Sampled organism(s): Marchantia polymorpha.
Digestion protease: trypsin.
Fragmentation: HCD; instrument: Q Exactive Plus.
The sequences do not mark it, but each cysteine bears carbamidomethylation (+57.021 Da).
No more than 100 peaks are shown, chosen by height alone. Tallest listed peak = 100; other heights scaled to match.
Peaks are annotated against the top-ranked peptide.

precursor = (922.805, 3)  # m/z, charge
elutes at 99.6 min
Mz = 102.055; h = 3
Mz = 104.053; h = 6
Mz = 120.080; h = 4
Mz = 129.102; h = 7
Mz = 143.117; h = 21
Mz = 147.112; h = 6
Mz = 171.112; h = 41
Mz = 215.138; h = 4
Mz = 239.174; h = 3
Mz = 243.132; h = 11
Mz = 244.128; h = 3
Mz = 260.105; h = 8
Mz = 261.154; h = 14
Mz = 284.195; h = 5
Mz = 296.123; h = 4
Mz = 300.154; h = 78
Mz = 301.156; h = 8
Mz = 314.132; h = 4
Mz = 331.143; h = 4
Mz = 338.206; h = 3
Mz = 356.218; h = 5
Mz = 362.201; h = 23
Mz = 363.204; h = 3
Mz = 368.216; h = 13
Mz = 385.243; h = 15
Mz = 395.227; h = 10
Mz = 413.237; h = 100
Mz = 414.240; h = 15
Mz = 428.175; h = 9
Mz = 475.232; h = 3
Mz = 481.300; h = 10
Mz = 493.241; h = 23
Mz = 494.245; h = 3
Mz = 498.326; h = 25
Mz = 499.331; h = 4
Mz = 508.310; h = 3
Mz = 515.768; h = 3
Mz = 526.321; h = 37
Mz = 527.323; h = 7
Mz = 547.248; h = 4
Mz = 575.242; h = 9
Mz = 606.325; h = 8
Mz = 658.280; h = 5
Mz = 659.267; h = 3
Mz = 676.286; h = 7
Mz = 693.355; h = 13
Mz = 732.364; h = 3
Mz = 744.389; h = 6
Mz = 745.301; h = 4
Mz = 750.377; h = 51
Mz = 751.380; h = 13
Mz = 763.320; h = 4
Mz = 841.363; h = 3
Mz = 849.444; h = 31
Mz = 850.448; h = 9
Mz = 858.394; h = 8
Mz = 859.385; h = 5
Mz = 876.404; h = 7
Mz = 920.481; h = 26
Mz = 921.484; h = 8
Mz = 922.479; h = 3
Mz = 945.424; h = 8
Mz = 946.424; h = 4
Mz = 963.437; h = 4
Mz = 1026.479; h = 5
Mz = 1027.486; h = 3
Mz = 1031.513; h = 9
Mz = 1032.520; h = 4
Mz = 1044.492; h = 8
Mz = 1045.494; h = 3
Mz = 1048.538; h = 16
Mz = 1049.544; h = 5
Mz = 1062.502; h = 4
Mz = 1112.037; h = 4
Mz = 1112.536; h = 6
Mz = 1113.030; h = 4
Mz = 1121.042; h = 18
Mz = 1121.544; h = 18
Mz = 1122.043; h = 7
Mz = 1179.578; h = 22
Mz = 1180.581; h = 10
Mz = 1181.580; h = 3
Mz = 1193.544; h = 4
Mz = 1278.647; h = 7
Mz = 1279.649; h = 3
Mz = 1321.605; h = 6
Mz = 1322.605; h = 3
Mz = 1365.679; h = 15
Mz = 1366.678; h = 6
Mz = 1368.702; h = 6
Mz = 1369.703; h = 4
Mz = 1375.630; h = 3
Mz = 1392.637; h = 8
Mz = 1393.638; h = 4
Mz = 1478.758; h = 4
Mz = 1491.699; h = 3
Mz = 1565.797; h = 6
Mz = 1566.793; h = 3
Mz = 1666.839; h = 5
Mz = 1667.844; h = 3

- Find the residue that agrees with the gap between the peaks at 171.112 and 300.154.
  Here the gap is 129.042, a match for glutamate (E) with its residue mass of 129.043.

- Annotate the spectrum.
    147.11 y1+ +K
  261.15 y2+ +N
  362.20 y3+ +T
  493.24 y4+ +M
  606.33 y5+ +I
  693.36 y6+ +S
  750.38 y7+ +G
  849.44 y8+ +V
  920.48 y9+ +A
  1048.54 y10+ +Q
  1179.58 y11+ +M
  1278.65 y12+ +V
  1365.68 y13+ +S
  1478.76 y14+ +L
  1565.80 y15+ +S
  1666.84 y16+ +T
  1121.04 y21++
  171.11 b2+ +GL
  300.15 b3+ +E
  413.24 b4+ +L
  526.32 b5+ +I
  129.10 y1-H2O+
  244.13 y2-NH3+
  475.23 y4-H2O+
  732.36 y7-H2O+
  1031.51 y10-NH3+
  515.77 y10-H2O++
  1112.04 y21-H2O++
  1112.54 y21-NH3++
  395.23 b4-H2O+
  508.31 b5-H2O+
  143.12 a2+
  385.24 a4+
  498.33 a5+
  215.14 internal LE-CO
  243.13 internal LE
  260.11 internal MQ
  296.12 internal PSE-H2O
  314.13 internal PSE
  331.14 internal MQA
  338.21 internal LEL-H2O
  356.22 internal LEL
  428.18 internal PSEN
  575.24 internal PSENF
  676.29 internal PSENFT
  102.06 imm E
  104.05 imm M
  120.08 imm F
  301.16 b3+ isotope
  363.20 y3+ isotope
  414.24 b4+ isotope
  494.25 y4+ isotope
  499.33 a5+ isotope
  527.32 b5+ isotope
  751.38 y7+ isotope
  850.45 y8+ isotope
  921.48 y9+ isotope
  922.48 y9+ 2nd isotope
  1032.52 y10-NH3+ isotope
  1049.54 y10+ isotope
  1113.03 y21-NH3++ isotope
  1121.54 y21++ isotope
  1122.04 y21++ 2nd isotope
  1180.58 y11+ isotope
  1181.58 y11+ 2nd isotope
  1279.65 y12+ isotope
  1366.68 y13+ isotope
  1566.79 y15+ isotope
  1667.84 y16+ isotope

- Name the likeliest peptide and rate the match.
  1) GLELIPSENFTSLSVMQAVGSIMTNK 99%

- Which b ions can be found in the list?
  b2, b3, b4 and b5.

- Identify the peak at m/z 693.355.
  m/z 693.355 is labelled y6+, which refers to the last 6 residues (SIMTNK), charge 1+.

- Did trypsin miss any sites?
  No.

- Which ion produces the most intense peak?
  m/z 413.237 is identified as b4+, representing the first 4 residues (GLEL), charge 1+.